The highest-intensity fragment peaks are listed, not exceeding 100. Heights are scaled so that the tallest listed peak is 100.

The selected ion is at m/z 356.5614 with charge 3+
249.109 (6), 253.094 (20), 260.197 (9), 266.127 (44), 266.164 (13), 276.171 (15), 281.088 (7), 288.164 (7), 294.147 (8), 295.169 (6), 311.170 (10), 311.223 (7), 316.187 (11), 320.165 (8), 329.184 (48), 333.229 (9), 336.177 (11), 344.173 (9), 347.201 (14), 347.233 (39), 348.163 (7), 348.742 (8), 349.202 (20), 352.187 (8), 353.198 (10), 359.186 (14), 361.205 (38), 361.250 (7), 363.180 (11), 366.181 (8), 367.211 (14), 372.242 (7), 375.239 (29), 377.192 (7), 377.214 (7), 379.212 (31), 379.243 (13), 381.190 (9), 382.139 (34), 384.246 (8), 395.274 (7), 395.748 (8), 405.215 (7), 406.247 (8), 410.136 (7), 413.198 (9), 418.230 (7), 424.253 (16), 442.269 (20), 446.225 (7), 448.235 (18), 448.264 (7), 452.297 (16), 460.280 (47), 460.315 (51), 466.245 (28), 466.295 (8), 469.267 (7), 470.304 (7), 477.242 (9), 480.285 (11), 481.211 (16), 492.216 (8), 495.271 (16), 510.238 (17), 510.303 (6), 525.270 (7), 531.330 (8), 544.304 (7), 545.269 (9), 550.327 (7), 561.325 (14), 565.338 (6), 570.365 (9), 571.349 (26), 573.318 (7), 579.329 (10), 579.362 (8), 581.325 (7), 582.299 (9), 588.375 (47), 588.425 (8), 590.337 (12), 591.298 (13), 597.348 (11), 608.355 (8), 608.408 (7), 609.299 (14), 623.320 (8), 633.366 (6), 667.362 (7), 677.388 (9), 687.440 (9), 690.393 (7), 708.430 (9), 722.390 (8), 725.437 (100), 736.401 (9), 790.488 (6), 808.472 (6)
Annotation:
* 725.437 = y(6)
* 460.315 = y(4)
* 329.184 = internal QLS
* 588.375 = y(5)
* 347.233 = y(3)
* 379.212 = internal HQL
* 466.245 = internal HQLS
* 571.349 = y(5)-NH3
* 349.202 = internal TKH-H2O
* 442.269 = internal QLSL
* 495.271 = internal TKHQ
* 367.211 = internal TKH
* 590.337 = b(5)-H2O
* 260.197 = y(2)
* 570.365 = y(5)-H2O
* 608.355 = b(5)
* 808.472 = b(7)
Shortlist:
#1 LTKHQLSLK (0.98)
Explained intensity: 35%
Cleavages seen: 5 of 8
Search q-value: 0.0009

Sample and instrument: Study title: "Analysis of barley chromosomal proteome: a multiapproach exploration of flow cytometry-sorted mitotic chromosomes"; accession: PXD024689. Sample origin: Hordeum vulgare. Formaldehyde-fixed flow-sorted chromosomes were decrosslinked by heat, DNA digested by nuclease, proteins digested with trypsin in-gel or in-solution, peptides fractionated by SCX or reversed-phase microgradient, then nanoLC-MS/MS on a maXis UHR-Q-TOF, top-5 data-dependent CID. Sample conditions: strain: Morex. Digestion of the proteins employed trypsin. Instrument used: maXis.